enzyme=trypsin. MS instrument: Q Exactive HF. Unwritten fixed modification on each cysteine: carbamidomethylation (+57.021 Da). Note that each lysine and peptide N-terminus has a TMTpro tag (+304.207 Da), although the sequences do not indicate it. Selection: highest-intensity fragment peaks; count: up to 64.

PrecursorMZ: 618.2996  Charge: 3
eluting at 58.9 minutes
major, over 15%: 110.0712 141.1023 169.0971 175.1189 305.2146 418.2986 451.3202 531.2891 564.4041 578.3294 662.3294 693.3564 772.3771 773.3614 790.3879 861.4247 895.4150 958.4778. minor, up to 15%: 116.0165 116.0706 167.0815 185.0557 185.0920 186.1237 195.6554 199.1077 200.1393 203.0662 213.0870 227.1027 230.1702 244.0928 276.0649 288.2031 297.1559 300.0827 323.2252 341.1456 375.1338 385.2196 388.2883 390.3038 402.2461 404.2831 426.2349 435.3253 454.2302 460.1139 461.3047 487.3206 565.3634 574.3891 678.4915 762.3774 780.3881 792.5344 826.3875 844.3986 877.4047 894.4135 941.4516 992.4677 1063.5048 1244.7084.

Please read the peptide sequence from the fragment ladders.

The precursor at m/z 618.2996 with charge 3+ has a neutral mass of 1851.877 Da.

Beginning at water plus a proton (19.018), read the y ions from the C-terminus:
y1 175.1189: +156.1011 = R
y2 288.2031: +113.0842 = L/I
y3 402.2461: +114.0430 = N
y4 531.2891: +129.0430 = E
y5 662.3294: +131.0403 = M
y6 790.3879: +128.0585 = Q
y7 861.4247: +71.0368 = A
y8 958.4778: +97.0531 = P
From the last y ion up to MH+: 894.41 = an open gap

The b ions, taken from the N-terminus, build up from a proton (1.007):
b1 418.2986: +417.2913 = L/I with the terminal +304.21
b2 578.3294: +160.0308 = C(+57.02)
b3 693.3564: +115.0270 = D
b4 780.3881: +87.0317 = S
b5 895.4150: +115.0269 = D
b6 992.4677: +97.0527 = P
b7 1063.5048: +71.0371 = A

Match: ICDSDPAQMENIR, calculated mass 1851.878 Da. Caveat: nothing in these steps tells L from I.

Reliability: 99%
Marked peaks: 175.1189: y1, 288.2031: y2, 402.2461: y3, 531.2891: y4, 662.3294: y5, 790.3879: y6, 861.4247: y7, 958.4778: y8, 418.2986: b1, 578.3294: b2, 693.3564: b3, 780.3881: b4, 895.4150: b5, 992.4677: b6, 1063.5048: b7, 385.2196: y3-NH3, 772.3771: y6-H2O, 773.3614: y6-NH3, 844.3986: y7-NH3, 941.4516: y8-NH3, 762.3774: b4-H2O, 877.4047: b5-H2O, 390.3038: a1, 141.1023: internal-PA-CO, 169.0971: internal-PA, 185.0557: internal-DS-H2O, 185.0920: internal-DP-CO, 203.0662: internal-DS, 213.0870: internal-DP, 244.0928: internal-EN, 276.0649: internal-CD, 297.1559: internal-PAQ, 375.1338: internal-MEN, 305.2146: intact tag